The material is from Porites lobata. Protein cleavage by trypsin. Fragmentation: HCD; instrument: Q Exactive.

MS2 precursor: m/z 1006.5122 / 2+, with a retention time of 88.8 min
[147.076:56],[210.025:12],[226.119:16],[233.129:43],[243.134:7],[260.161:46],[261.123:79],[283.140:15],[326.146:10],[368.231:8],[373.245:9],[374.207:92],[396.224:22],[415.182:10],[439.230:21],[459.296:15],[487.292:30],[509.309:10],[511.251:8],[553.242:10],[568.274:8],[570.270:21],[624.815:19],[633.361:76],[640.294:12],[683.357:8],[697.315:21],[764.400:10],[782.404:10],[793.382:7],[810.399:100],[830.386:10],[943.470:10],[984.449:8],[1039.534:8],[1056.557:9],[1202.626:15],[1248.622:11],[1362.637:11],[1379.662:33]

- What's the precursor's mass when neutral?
  2011.010 Da, i.e. (m/z − 1.00728) × 2.

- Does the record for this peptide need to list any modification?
  No, nothing to report.

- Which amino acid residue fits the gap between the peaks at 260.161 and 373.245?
  The spacing of 113.084 matches leucine or isoleucine (L/I), whose residue mass is 113.084.

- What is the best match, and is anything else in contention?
  IGEDPQGIPNNLMPYLLQ, very high, 99%

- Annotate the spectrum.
  810.399 b8; 374.207 int PYL; 261.123 int PY; 633.361 y5; 147.076 y1; 260.161 y2; 233.129 int PY-CO; 1379.662 b13; 487.292 int PYLL; 396.224 int PQGI; 697.315 b7; 570.270 int PNNLM; 439.230 int IPNN; 226.119 int PQ; 1202.626 y10; 283.140 int PQG; 640.294 b6; 1362.637 b13-NH3; 1248.622 b12; 415.182 b4; 764.400 y6; 326.146 int PNN; 782.404 a8; 373.245 y3; 243.134 y2-NH3